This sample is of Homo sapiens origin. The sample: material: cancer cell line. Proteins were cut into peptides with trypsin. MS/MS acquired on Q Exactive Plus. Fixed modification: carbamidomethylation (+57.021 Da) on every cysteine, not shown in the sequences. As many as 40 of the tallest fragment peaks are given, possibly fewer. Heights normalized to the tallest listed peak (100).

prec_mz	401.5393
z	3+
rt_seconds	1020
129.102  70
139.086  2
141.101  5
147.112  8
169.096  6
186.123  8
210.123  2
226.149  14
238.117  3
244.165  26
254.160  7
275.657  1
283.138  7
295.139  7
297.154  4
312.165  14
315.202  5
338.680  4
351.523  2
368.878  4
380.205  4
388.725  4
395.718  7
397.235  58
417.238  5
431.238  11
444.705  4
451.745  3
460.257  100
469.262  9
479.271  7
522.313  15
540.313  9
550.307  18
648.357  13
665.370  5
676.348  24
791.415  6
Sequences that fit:
1) GKGS[+79.9663]PRPQAPK, 0.99
Molecular formula: C48H84N17O17P
Precursor error: -0.7 ppm
Bond coverage: 6 of 10
Source protein: Nucleolar and coiled-body phosphoprotein 1 (NOLC1, Q14978)
Protein positions: 535-545
Stretches of unproven order: G1-K2, G3-S4, P5-R6, P7-Q8
Fragment matches: y1-H2O+ at 129.102 | y1+ at 147.112 | b2-NH3+ at 169.096 | b2+ at 186.123 | y2+ at 244.165 | internal PR at 254.160 | internal PQA at 297.154 | b4-H3PO4+ at 312.165 | y3+ at 315.202 | precursor-H3PO4+++ at 368.878 | y7-NH3++ at 388.725 | b8-H3PO4++ at 395.718 | y7++ at 397.235 | b9-H3PO4++ at 431.238 | b8++ at 444.705 | y9-H3PO4++ at 460.257 | internal PRPQ at 479.271 | y5+ at 540.313 | internal PRPQA at 550.307